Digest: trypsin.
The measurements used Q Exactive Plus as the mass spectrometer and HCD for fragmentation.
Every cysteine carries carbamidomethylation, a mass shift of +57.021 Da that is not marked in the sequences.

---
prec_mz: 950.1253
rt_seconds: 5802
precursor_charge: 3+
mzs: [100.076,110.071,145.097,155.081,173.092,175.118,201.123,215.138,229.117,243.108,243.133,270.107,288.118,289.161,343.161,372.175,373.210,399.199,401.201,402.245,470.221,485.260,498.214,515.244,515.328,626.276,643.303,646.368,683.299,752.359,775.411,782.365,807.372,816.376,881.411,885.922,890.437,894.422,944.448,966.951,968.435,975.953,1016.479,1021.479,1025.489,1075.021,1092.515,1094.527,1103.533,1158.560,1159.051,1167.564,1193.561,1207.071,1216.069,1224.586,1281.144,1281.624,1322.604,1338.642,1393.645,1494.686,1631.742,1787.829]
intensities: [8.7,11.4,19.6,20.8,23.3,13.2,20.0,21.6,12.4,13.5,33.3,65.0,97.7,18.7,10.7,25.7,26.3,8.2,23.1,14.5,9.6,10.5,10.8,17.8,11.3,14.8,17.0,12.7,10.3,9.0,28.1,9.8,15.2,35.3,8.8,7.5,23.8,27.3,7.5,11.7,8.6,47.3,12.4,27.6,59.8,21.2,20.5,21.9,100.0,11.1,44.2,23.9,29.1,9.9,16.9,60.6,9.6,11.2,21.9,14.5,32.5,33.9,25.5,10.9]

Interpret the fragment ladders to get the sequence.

The uncharged mass of the precursor at m/z 950.1253 (3+) is 2847.354 Da.

y ions: C-terminus first, starting mass water plus a proton (19.018):
y1 175.118: +156.100 = R
y2 289.161: +114.043 = N
y3 402.245: +113.084 = L/I
y4 515.328: +113.083 = L/I
y5 646.368: +131.040 = M
y6 775.411: +129.043 = E
y7 890.437: +115.026 = D
y8 1021.479: +131.042 = M
y9 1092.515: +71.036 = A
y10 1193.561: +101.046 = T
y11 1322.604: +129.043 = E
y12 1393.645: +71.041 = A
y13 1494.686: +101.041 = T
y14 1631.742: +137.056 = H
y 1787.829: +156.087 = a gap that could be R, or G + V
Whole peptide (MH+) minus the last y ion: 1060.53 = an unresolved gap

b ions in order from the N-terminus, measured from a proton (1.007):
b2 173.092: +172.085 = a gap that could be A + T
b3 288.118: +115.026 = D
b4 401.201: +113.083 = L/I
b5 515.244: +114.043 = N
b6 643.303: +128.059 = Q

From b 643.303, y 1787.829 and the neutral mass: 418.24 = an unresolved gap

Sequence with mass gaps: <gap 172.085>DLNQ<gap 418.24><gap 156.087>HTAETAMDEMLLNR. Read L as L or I.

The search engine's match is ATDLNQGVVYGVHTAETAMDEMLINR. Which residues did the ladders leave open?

AT weighs 172.085, for the gap of 172.085.
GVVY weighs 418.222, for the gap of 418.24.
GV weighs 156.090, for the gap of 156.087.
Its calculated mass is 2847.353 Da, and the precursor gives 2847.354.

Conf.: very high
Marked peaks:
110.07	imm(H)
145.10	a2
155.08	b2-H2O
173.09	b2
175.12	y1
201.12	int DL-CO
229.12	int DL
243.11	int NQ
270.11	b3-H2O
288.12	b3
289.16	y2
343.16	int DLN
373.21	a4
399.20	int NQGV
401.20	b4
402.25	y3
498.21	b5-NH3
515.24	b5
515.33	y4
626.28	b6-NH3
643.30	b6
646.37	y5
683.30	b7-NH3
775.41	y6
782.37	b8-NH3
807.37	y14-H2O 2+
816.38	y14 2+
890.44	y7
894.42	y16 2+
944.45	prec-NH3 3+
966.95	y17-H2O 2+
975.95	y17 2+
1016.48	y18-H2O 2+
1021.48	y8
1025.49	y18 2+
1075.02	y19 2+
1092.52	y9
1094.53	y20-H2O 2+
1103.53	y20 2+
1158.56	y21-H2O 2+
1159.05	y21-NH3 2+
1167.56	y21 2+
1193.56	y10
1216.07	y22-NH3 2+
1224.59	y22 2+
1322.60	y11
1338.64	y24 2+
1393.65	y12
1494.69	y13
1631.74	y14
1787.83	y16